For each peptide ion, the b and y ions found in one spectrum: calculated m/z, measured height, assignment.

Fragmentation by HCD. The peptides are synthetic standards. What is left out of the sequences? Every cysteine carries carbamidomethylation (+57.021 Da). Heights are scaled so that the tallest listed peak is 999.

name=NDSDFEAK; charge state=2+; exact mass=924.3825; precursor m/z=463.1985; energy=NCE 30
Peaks
MZ 147.113; y 689; annotation y1 | MZ 218.150; y 999; annotation y2 | MZ 230.077; y 460; annotation b2 | MZ 247.634; y 30; annotation y4^2 | MZ 317.109; y 30; annotation b3
MZ 347.193; y 300; annotation y3 | MZ 494.261; y 549; annotation y4 | MZ 609.288; y 450; annotation y5 | MZ 696.320; y 949; annotation y6 | MZ 811.347; y 410; annotation y7
//

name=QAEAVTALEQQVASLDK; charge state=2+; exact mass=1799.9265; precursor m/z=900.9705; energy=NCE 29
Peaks
MZ 147.113; y 60; annotation y1 | MZ 200.103; y 220; annotation b2 | MZ 262.140; y 180; annotation y2 | MZ 329.146; y 270; annotation b3 | MZ 375.224; y 90; annotation y3
MZ 400.183; y 280; annotation b4 | MZ 462.256; y 350; annotation y4 | MZ 499.251; y 140; annotation b5 | MZ 533.293; y 280; annotation y5 | MZ 600.299; y 60; annotation b6
MZ 632.361; y 150; annotation y6 | MZ 671.336; y 90; annotation b7 | MZ 760.420; y 110; annotation y7 | MZ 784.420; y 40; annotation b8 | MZ 888.479; y 190; annotation y8
MZ 913.463; y 20; annotation b9 | MZ 1017.521; y 420; annotation y9 | MZ 1041.521; y 20; annotation b10 | MZ 1130.605; y 420; annotation y10 | MZ 1169.580; y 20; annotation b11
MZ 1201.642; y 430; annotation y11 | MZ 1302.690; y 999; annotation y12 | MZ 1401.758; y 230; annotation y13 | MZ 1472.796; y 160; annotation y14 | MZ 1601.838; y 90; annotation y15
//

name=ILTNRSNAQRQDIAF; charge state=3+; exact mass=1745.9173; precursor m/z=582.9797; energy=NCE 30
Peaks
MZ 166.086; y 529; annotation y1 | MZ 227.175; y 100; annotation b2 | MZ 237.123; y 180; annotation y2 | MZ 577.823; y 10; annotation b10^2 | MZ 699.366; y 999; annotation b12^2
MZ 710.358; y 40; annotation y12^2 | MZ 749.394; y 10; annotation y6 | MZ 755.908; y 480; annotation b13^2 | MZ 760.882; y 799; annotation y13^2 | MZ 791.426; y 689; annotation b14^2
MZ 817.424; y 250; annotation y14^2
//

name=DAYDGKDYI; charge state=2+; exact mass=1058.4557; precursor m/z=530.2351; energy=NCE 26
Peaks
MZ 132.102; y 310; annotation y1 | MZ 187.071; y 500; annotation b2 | MZ 295.165; y 40; annotation y2 | MZ 350.135; y 110; annotation b3 | MZ 437.203; y 509; annotation y7^2
MZ 465.162; y 40; annotation b4 | MZ 595.309; y 470; annotation y5 | MZ 710.336; y 999; annotation y6 | MZ 765.305; y 180; annotation b7 | MZ 873.399; y 859; annotation y7
MZ 928.368; y 330; annotation b8
//

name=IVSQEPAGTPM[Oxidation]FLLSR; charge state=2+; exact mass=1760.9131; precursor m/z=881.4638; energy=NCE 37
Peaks
MZ 175.119; y 280; annotation y1 | MZ 213.160; y 999; annotation b2 | MZ 262.151; y 320; annotation y2 | MZ 300.192; y 120; annotation b3 | MZ 375.235; y 240; annotation y3
MZ 428.250; y 80; annotation b4 | MZ 488.319; y 160; annotation y4 | MZ 557.293; y 160; annotation b5 | MZ 603.321; y 160; annotation y11^2 | MZ 635.388; y 240; annotation y5
MZ 782.423; y 40; annotation y6 | MZ 879.476; y 559; annotation y7 | MZ 980.505; y 80; annotation b10 | MZ 1037.545; y 240; annotation y9 | MZ 1108.582; y 160; annotation y10
MZ 1205.635; y 839; annotation y11 | MZ 1334.677; y 80; annotation y12
//

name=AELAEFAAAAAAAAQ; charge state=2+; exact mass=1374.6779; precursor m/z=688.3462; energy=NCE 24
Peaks
MZ 147.076; y 999; annotation y1 | MZ 201.087; y 260; annotation b2 | MZ 218.114; y 679; annotation y2 | MZ 289.151; y 200; annotation y3 | MZ 314.171; y 210; annotation b3
MZ 360.188; y 180; annotation y4 | MZ 385.208; y 140; annotation b4 | MZ 431.225; y 190; annotation y5 | MZ 502.262; y 220; annotation y6 | MZ 514.251; y 150; annotation b5
MZ 573.299; y 220; annotation y7 | MZ 644.336; y 140; annotation y8 | MZ 661.319; y 120; annotation b6 | MZ 715.373; y 90; annotation y9 | MZ 732.356; y 180; annotation b7
MZ 803.393; y 220; annotation b8 | MZ 862.442; y 70; annotation y10 | MZ 874.430; y 240; annotation b9 | MZ 945.468; y 280; annotation b10 | MZ 991.484; y 30; annotation y11
MZ 1016.505; y 280; annotation b11 | MZ 1087.542; y 260; annotation b12 | MZ 1158.579; y 170; annotation b13 | MZ 1229.616; y 60; annotation b14
//

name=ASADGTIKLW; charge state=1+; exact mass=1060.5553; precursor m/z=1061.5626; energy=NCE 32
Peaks
MZ 159.076; y 60; annotation b2 | MZ 205.097; y 40; annotation y1 | MZ 318.181; y 100; annotation y2 | MZ 345.140; y 210; annotation b4 | MZ 402.162; y 50; annotation b5
MZ 446.276; y 569; annotation y3 | MZ 503.210; y 360; annotation b6 | MZ 559.360; y 140; annotation y4 | MZ 616.294; y 220; annotation b7 | MZ 717.429; y 90; annotation y6
MZ 744.389; y 160; annotation b8 | MZ 857.473; y 999; annotation b9 | MZ 903.493; y 50; annotation y8
//

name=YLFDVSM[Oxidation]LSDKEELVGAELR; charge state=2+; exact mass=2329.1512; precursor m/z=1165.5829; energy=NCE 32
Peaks
MZ 175.119; y 217; annotation y1 | MZ 277.155; y 521; annotation b2 | MZ 288.203; y 434; annotation y2 | MZ 417.246; y 130; annotation y3 | MZ 424.223; y 130; annotation b3
MZ 488.283; y 43; annotation y4 | MZ 539.250; y 565; annotation b4 | MZ 545.304; y 695; annotation y5 | MZ 638.318; y 174; annotation b5 | MZ 644.373; y 304; annotation y6
MZ 725.350; y 130; annotation b6 | MZ 757.457; y 261; annotation y7 | MZ 803.411; y 174; annotation y14^2 | MZ 846.927; y 348; annotation y15^2 | MZ 872.386; y 43; annotation b7
MZ 886.499; y 348; annotation y8 | MZ 896.461; y 391; annotation y16^2 | MZ 953.975; y 261; annotation y17^2 | MZ 985.470; y 43; annotation b8 | MZ 1015.542; y 434; annotation y9
MZ 1027.509; y 521; annotation y18^2 | MZ 1084.051; y 130; annotation y19^2 | MZ 1143.637; y 652; annotation y10 | MZ 1187.529; y 87; annotation b10 | MZ 1258.664; y 391; annotation y11
MZ 1315.624; y 43; annotation b11 | MZ 1345.696; y 999; annotation y12 | MZ 1458.780; y 478; annotation y13 | MZ 1573.709; y 43; annotation b13 | MZ 1605.815; y 130; annotation y14
MZ 1686.793; y 43; annotation b14 | MZ 1692.847; y 391; annotation y15
//

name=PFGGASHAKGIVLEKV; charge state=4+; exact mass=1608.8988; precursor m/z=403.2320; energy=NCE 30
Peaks
MZ 118.086; y 150; annotation y1 | MZ 244.658; y 100; annotation y4^2 | MZ 245.128; y 410; annotation b2 | MZ 246.181; y 999; annotation y2 | MZ 294.192; y 80; annotation y5^2
MZ 302.150; y 70; annotation b3 | MZ 304.156; y 50; annotation b10^3 | MZ 327.653; y 140; annotation b7^2 | MZ 341.851; y 40; annotation b11^3 | MZ 359.171; y 50; annotation b4
MZ 365.229; y 40; annotation y10^3 | MZ 375.224; y 460; annotation y3 | MZ 430.208; y 90; annotation b5 | MZ 436.926; y 60; annotation y13^3 | MZ 455.730; y 430; annotation b10^2
MZ 478.811; y 100; annotation y9^2 | MZ 488.308; y 949; annotation y4 | MZ 498.281; y 420; annotation b15^3 | MZ 504.956; y 120; annotation y15^3 | MZ 512.272; y 250; annotation b11^2
MZ 547.340; y 80; annotation y10^2 | MZ 561.806; y 90; annotation b12^2 | MZ 587.376; y 280; annotation y5 | MZ 590.856; y 60; annotation y11^2 | MZ 654.299; y 50; annotation b7
MZ 683.396; y 250; annotation y14^2 | MZ 725.337; y 50; annotation b8 | MZ 757.482; y 60; annotation y7
//

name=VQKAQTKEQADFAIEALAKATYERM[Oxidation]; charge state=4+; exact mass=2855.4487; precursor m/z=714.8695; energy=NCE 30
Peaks
MZ 166.053; y 242; annotation y1 | MZ 228.134; y 969; annotation b2 | MZ 322.154; y 61; annotation y2 | MZ 356.229; y 91; annotation b3 | MZ 392.737; y 30; annotation b7^2
MZ 427.266; y 151; annotation b4 | MZ 451.197; y 61; annotation y3 | MZ 457.259; y 91; annotation b8^2 | MZ 457.724; y 212; annotation y7^2 | MZ 493.242; y 151; annotation y8^2
MZ 521.288; y 91; annotation b9^2 | MZ 549.784; y 91; annotation y9^2 | MZ 555.325; y 91; annotation b5 | MZ 556.807; y 61; annotation b10^2 | MZ 563.293; y 30; annotation b15^3
MZ 585.303; y 303; annotation y10^2 | MZ 614.260; y 61; annotation y4 | MZ 614.320; y 121; annotation b11^2 | MZ 649.824; y 242; annotation y11^2 | MZ 656.373; y 91; annotation b6
MZ 687.854; y 91; annotation b12^2 | MZ 706.366; y 575; annotation y12^2 | MZ 714.723; y 121; annotation b20^3 | MZ 723.373; y 363; annotation b13^2 | MZ 734.368; y 61; annotation y19^3
MZ 741.885; y 272; annotation y13^2 | MZ 768.051; y 121; annotation y20^3 | MZ 779.915; y 151; annotation b14^2 | MZ 784.468; y 61; annotation b7 | MZ 786.345; y 757; annotation y6
MZ 810.737; y 61; annotation y21^3 | MZ 815.419; y 272; annotation y14^2 | MZ 834.416; y 545; annotation y22^3 | MZ 844.436; y 212; annotation b15^2 | MZ 872.932; y 272; annotation y15^2
MZ 877.115; y 999; annotation y23^3 | MZ 879.955; y 242; annotation b16^2 | MZ 908.451; y 303; annotation y16^2 | MZ 914.440; y 394; annotation y7 | MZ 919.801; y 61; annotation y24^3
MZ 936.497; y 61; annotation b17^2 | MZ 972.015; y 61; annotation b18^2 | MZ 972.480; y 121; annotation y17^2 | MZ 985.477; y 272; annotation y8 | MZ 1037.001; y 121; annotation y18^2
MZ 1098.561; y 61; annotation y9 | MZ 1151.573; y 61; annotation y20^2 | MZ 1169.598; y 61; annotation y10 | MZ 1298.641; y 61; annotation y11
//

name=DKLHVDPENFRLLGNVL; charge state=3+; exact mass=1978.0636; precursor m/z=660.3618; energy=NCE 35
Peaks
MZ 132.102; y 649; annotation y1 | MZ 231.170; y 300; annotation y2 | MZ 244.129; y 80; annotation b2 | MZ 354.687; y 190; annotation b6^2 | MZ 357.213; y 140; annotation b3
MZ 403.214; y 40; annotation b7^2 | MZ 494.272; y 300; annotation b4 | MZ 593.341; y 310; annotation b5 | MZ 676.341; y 70; annotation b11^2 | MZ 708.367; y 480; annotation b6
MZ 732.883; y 60; annotation b12^2 | MZ 789.425; y 130; annotation b13^2 | MZ 805.420; y 70; annotation b7 | MZ 817.936; y 360; annotation b14^2 | MZ 874.958; y 999; annotation b15^2
MZ 924.492; y 140; annotation b16^2
//

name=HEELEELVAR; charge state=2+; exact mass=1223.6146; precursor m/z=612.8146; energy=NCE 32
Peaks
MZ 175.119; y 230; annotation y1 | MZ 246.156; y 40; annotation y2 | MZ 267.109; y 669; annotation b2 | MZ 396.151; y 120; annotation b3 | MZ 458.309; y 60; annotation y4
MZ 509.235; y 30; annotation b4 | MZ 587.351; y 140; annotation y5 | MZ 716.394; y 250; annotation y6 | MZ 767.321; y 30; annotation b6 | MZ 829.478; y 330; annotation y7
MZ 880.405; y 50; annotation b7 | MZ 958.520; y 929; annotation y8 | MZ 1087.563; y 999; annotation y9
//

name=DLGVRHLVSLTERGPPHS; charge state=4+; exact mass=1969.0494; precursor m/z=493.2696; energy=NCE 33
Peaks
MZ 106.050; y 100; annotation y1 | MZ 229.118; y 150; annotation b2 | MZ 243.109; y 60; annotation y2 | MZ 286.140; y 30; annotation b3 | MZ 339.688; y 110; annotation b6^2
MZ 340.162; y 30; annotation y3 | MZ 396.230; y 140; annotation b7^2 | MZ 437.214; y 40; annotation y4 | MZ 440.717; y 40; annotation y8^2 | MZ 445.764; y 80; annotation b8^2
MZ 477.256; y 20; annotation y13^3 | MZ 489.280; y 140; annotation b9^2 | MZ 492.948; y 20; annotation b13^3 | MZ 494.236; y 50; annotation y5 | MZ 497.259; y 80; annotation y9^2
MZ 511.955; y 450; annotation b14^3 | MZ 529.290; y 40; annotation y14^3 | MZ 540.775; y 360; annotation y10^2 | MZ 544.306; y 70; annotation b15^3 | MZ 562.313; y 80; annotation y15^3
MZ 576.657; y 40; annotation b16^3 | MZ 581.320; y 999; annotation y16^3 | MZ 590.309; y 200; annotation y11^2 | MZ 619.015; y 30; annotation y17^3 | MZ 622.343; y 40; annotation b17^3
MZ 646.852; y 30; annotation y12^2 | MZ 678.368; y 310; annotation b6 | MZ 715.381; y 20; annotation y13^2 | MZ 767.428; y 80; annotation b14^2 | MZ 779.379; y 30; annotation y7
MZ 791.452; y 40; annotation b7 | MZ 880.427; y 80; annotation y8 | MZ 993.511; y 30; annotation y9 | MZ 1080.543; y 30; annotation y10
//

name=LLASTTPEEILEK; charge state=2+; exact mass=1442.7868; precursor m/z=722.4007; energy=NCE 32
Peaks
MZ 147.113; y 60; annotation y1 | MZ 227.175; y 939; annotation b2 | MZ 276.155; y 60; annotation y2 | MZ 298.213; y 200; annotation b3 | MZ 385.245; y 30; annotation b4
MZ 389.239; y 150; annotation y3 | MZ 429.234; y 130; annotation y7^2 | MZ 479.758; y 30; annotation y8^2 | MZ 502.324; y 140; annotation y4 | MZ 631.366; y 90; annotation y5
MZ 760.409; y 40; annotation y6 | MZ 857.461; y 999; annotation y7 | MZ 942.478; y 30; annotation b9 | MZ 958.509; y 350; annotation y8 | MZ 1059.557; y 250; annotation y9
MZ 1146.589; y 430; annotation y10 | MZ 1217.626; y 709; annotation y11 | MZ 1330.710; y 40; annotation y12
//